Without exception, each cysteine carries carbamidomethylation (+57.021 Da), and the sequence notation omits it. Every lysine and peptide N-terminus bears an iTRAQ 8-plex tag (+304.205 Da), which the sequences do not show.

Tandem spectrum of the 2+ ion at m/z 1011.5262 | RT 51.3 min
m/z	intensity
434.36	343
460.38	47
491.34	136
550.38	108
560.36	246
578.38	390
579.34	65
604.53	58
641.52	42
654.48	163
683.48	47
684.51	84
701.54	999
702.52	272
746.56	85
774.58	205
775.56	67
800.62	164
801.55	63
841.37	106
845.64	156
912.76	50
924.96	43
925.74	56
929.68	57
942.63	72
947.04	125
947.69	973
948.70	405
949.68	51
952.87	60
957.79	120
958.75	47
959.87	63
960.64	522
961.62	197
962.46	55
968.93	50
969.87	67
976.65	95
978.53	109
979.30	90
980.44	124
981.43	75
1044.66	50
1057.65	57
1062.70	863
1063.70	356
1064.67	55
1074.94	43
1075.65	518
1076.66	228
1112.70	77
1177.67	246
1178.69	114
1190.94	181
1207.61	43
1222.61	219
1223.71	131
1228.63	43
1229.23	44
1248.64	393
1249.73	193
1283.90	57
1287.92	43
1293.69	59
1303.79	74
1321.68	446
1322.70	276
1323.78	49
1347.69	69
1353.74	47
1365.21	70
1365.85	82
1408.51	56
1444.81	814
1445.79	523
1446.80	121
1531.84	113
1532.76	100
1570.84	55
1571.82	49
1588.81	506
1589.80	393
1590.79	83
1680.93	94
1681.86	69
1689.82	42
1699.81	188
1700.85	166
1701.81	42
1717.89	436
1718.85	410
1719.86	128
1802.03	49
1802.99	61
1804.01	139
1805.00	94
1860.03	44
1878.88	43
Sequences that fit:
1. EGSPVADDFVPSALGTR 99%
PTMs: only the fixed ones; Elemental formula: C81[13C]7H140N23[15N]O30; Calculated monoisotopic mass: 2021.0372 Da; Precursor mass error: +0.3 ppm; Share of listed intensity explained: 73%; Bond coverage: 12 of 16; Protein: EEF1A lysine methyltransferase 2 (Eef1akmt2, A0A8I5ZLB6); Protein positions: 19-35; Measured neutral mass: 2021.038 Da; Order taken from the database: S12-L14, G15-R17
What each peak is: y(6) 604.53 | y(7) 701.54 | y(8) 800.62 | y(9) 947.69 | y(10) 1062.70 | y(11) 1177.67 | y(12) 1248.64 | y(13) 1347.69 | y(14) 1444.81 | y(15) 1531.84 | y(16) 1588.81 | b(1) 434.36 | b(2) 491.34 | b(3) 578.38 | b(5) 774.58 | b(6) 845.64 | b(7) 960.64 | b(8) 1075.65 | b(9) 1222.61 | b(10) 1321.68 | b(14) 1689.82 | y(7)-H2O 683.48 | y(7)-NH3 684.51 | y(9)-H2O 929.68 | y(10)-H2O 1044.66 | y(16)-H2O 1570.84 | b(3)-H2O 560.36 | b(7)-H2O 942.63 | b(8)-H2O 1057.65 | b(10)-H2O 1303.79 | a(3) 550.38 | a(5) 746.56 | a(10) 1293.69 | b(3) iso1 579.34 | y(7) iso1 702.52 | b(5) iso1 775.56 | y(8) iso1 801.55 | y(9) iso1 948.70 | b(7) iso1 961.62 | y(10) iso1 1063.70 | b(8) iso1 1076.66 | y(11) iso1 1178.69 | b(9) iso1 1223.71 | y(12) iso1 1249.73 | b(10) iso1 1322.70 | y(14) iso1 1445.79 | y(15) iso1 1532.76 | y(16) iso1 1589.80

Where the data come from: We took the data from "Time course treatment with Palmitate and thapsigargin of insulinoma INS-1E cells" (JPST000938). Species: Rattus rattus. The sample: material: INS-1E insulinoma cells; strain: INS-1E. The sample was digested using trypsin. MS/MS on LTQ Orbitrap Velos, fragmentation by CID. The fragment scans are low resolution (about ±0.5 m/z).